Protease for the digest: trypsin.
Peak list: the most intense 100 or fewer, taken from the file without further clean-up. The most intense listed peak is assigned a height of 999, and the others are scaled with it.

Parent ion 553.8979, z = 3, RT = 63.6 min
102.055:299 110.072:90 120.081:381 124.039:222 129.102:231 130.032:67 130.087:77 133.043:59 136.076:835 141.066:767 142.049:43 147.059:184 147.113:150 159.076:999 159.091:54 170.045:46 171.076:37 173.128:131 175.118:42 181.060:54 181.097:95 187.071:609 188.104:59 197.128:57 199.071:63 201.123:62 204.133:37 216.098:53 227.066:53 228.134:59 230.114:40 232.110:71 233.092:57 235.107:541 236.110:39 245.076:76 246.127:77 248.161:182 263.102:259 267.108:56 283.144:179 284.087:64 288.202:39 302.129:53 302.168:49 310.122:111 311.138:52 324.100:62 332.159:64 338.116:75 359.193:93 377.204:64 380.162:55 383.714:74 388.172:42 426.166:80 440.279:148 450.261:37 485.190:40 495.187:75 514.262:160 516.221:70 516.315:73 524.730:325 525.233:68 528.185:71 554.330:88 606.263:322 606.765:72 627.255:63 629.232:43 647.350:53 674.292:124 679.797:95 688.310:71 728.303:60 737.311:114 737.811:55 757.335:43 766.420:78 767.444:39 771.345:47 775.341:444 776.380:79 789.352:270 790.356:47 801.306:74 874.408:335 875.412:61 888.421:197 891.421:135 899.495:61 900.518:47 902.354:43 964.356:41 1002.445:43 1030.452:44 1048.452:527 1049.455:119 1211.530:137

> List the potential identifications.
GEDFYC[+71.0371]VTC[+57.0215]HETK (90%)

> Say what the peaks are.
147.113 is y1 +K, 248.161 is y2 +T, 377.204 is y3 +E, 514.262 is y4 +H, 674.292 is y5 +C[+57.0215], 775.341 is y6 +T, 388.172 is y6++, 874.408 is y7 +V, 1048.452 is y8 +C[+71.0371], 524.730 is y8++, 1211.530 is y9 +Y, 606.263 is y9++, 679.797 is y10++ +F, 737.311 is y11++ +D, 187.071 is b2 +GE, 129.102 is y1-H2O, 130.087 is y1-NH3, 359.193 is y3-H2O, 757.335 is y6-H2O, 1030.452 is y8-H2O, 516.221 is y8-NH3++, 728.303 is y11-H2O++, 284.087 is b3-H2O, 159.076 is a2, 173.128 is int. VT-CO, 201.123 is int. VT, 227.066 is int. ED-H2O, 235.107 is int. DF-CO, 245.076 is int. ED, 263.102 is int. DF, 267.108 is int. HE, 283.144 is int. FY-CO, 310.122 is int. YC[+71.0371]-CO, 311.138 is int. FY, 338.116 is int. YC[+71.0371], 426.166 is int. DFY, 528.185 is int. TC[+57.0215]HE, 102.055 is E immonium, 110.072 is H immonium, 120.081 is F immonium, 133.043 is C(cam) immonium, 136.076 is Y immonium, 236.110 is int. DF-CO iso1, 525.233 is y8++ iso1, 606.765 is y9++ iso1, 737.811 is y11++ iso1, 875.412 is y7 iso1, 1049.455 is y8 iso1

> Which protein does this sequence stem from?
Four and a half LIM domains protein 1 (Fhl1, P97447), residues 145 to 157.

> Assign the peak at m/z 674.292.
m/z: 674.292 | Ion: y5 | Description: the last 5 residues (CHETK), charge 1+